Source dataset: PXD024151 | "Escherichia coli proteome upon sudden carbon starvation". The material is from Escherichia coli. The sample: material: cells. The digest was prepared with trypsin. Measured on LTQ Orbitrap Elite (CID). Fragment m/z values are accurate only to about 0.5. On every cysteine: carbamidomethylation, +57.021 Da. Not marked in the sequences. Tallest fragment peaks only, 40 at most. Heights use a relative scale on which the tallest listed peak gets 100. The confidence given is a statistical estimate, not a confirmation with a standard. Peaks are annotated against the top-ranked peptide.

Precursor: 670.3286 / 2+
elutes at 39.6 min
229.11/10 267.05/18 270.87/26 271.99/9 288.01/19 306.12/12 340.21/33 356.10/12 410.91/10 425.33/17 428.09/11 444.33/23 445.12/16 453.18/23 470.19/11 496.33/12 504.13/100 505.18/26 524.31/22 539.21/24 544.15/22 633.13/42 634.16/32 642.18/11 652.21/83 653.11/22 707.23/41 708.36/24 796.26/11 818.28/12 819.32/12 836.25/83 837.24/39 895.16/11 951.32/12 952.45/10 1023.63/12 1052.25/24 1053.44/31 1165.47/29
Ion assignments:
- y4, 445.12
- y5, 544.15
- y6, 707.23
- y7, 836.25
- y8, 951.32
- y9, 1052.25
- b2, 288.01
- b4, 504.13
- b5, 633.13
- b6, 796.26
- b7, 895.16
- b10, 1165.47
- y4-NH3, 428.09
- y7-H2O, 818.28
- b2-NH3, 270.87
- b4 isotope, 505.18
- y6 isotope, 708.36
- y7 isotope, 837.24
Interpretation: MRTDEYVQAAR
Estimated probability: 99%
Also possible: none close
Modified residues: none
Calculated mass: 1338.6350 Da
Cleavages seen: 7 of 10
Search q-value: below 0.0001
Source protein: DNA adenine methylase (dam, P0AEE9)
Protein positions: 68-78
Organism: Escherichia coli
Precursor neutral mass: 1338.643 Da